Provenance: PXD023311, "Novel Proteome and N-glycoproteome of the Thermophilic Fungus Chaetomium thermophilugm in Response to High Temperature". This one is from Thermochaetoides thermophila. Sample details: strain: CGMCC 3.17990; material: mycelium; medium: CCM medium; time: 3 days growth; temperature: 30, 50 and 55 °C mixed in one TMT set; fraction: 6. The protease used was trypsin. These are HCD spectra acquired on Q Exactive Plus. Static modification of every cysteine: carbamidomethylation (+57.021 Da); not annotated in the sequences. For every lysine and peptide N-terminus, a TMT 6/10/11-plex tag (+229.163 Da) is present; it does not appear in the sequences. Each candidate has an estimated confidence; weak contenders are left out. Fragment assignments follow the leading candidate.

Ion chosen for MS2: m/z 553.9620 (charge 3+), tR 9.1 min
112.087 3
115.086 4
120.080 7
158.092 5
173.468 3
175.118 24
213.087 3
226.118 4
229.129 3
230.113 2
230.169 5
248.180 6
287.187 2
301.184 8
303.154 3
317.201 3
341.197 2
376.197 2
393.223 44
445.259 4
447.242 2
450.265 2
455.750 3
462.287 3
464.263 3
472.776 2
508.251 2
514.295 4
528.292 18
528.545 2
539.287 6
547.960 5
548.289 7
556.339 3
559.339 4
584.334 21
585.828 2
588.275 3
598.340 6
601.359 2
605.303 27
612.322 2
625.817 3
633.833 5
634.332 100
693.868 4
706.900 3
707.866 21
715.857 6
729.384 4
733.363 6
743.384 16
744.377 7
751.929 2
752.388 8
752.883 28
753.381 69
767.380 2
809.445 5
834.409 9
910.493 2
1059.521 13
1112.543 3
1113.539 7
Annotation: 175.118: y_1+; 393.223: y_3+; 508.251: y_4+; 605.303: y_5+; 303.154: y_5++; 733.363: y_6+; 834.409: y_7+; 1059.521: y_9+; 317.201: b_1+; 445.259: b_2+; 601.359: b_3+; 301.184: b_3++; 464.263: b_6++; 528.292: b_7++; 634.332: b_9++; 707.866: b_10++; 743.384: b_11++; 158.092: y_1-NH3+; 229.129: y_2-NH3+; 376.197: y_3-NH3+; 588.275: y_5-NH3+; 584.334: b_3-NH3+; 341.197: b_4-NH3++; 809.445: b_5-NH3+; 910.493: b_6-NH3+; 455.750: b_6-NH3++; 625.817: b_9-NH3++; 547.960: prec-H2O+++; 548.289: prec-NH3+++; 213.087: int. PD; 226.118: int. PQ; 230.113: int. QT; 112.087: immonium R-NH3; 120.080: immonium F; 230.169: intact tag
Candidate peptides:
1) SQRPQTQPDFAR 99%
Modifications: only the fixed ones | Error: -3.0 ppm | Bonds covered: 10 of 11 | Source protein: Uncharacterized protein (CTHT_0074730, G0SI71) | Position in protein: 40-51 | Order taken from the database: P4-Q5